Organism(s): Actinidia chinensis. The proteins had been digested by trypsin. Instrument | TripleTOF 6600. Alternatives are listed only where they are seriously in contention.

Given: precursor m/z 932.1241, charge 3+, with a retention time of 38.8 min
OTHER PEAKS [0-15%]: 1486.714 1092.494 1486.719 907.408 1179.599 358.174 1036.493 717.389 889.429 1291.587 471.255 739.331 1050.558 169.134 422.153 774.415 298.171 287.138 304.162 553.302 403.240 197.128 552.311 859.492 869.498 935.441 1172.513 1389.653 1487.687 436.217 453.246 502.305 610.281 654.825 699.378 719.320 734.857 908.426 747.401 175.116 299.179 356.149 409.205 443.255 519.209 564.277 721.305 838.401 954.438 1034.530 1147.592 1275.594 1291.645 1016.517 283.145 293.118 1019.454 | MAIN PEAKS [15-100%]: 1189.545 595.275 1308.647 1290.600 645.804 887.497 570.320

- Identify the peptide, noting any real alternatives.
    TGQALVFGIYEEPVTPGQC(cam)NMVVER	99%

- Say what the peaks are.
  169.134 PV-CO internal, 175.116 y1, 197.128 PV internal, 287.138 b3, 304.162 y2, 358.174 b4, 422.153 YEE internal, 453.246 b5-H2O, 471.255 b5, 502.305 y4, 519.209 YEEP internal, 552.311 b6-H2O, 553.302 b6-NH3, 570.320 b6, 595.275 y10^2, 645.804 y11^2, 699.378 b7-H2O, 717.389 b7, 734.857 y13-H2O^2, 774.415 b8, 869.498 b9-H2O, 887.497 b9, 907.408 y7, 954.438 y16^2, 1050.558 b10, 1092.494 y9, 1172.513 y10-NH3, 1179.599 b11, 1189.545 y10, 1290.600 y11, 1291.645 b12-NH3, 1308.647 b12, 1389.653 y12, 1486.714 y13

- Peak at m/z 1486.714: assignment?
  Identity of m/z 1486.714: y13 - the last 13 residues (PVTPGQCNMVVER), charge 1+.

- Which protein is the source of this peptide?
  Profilin (CEY00_Acc23293, A0A2R6Q4Z0), residues 99 to 123.

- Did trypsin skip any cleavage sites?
  Zero.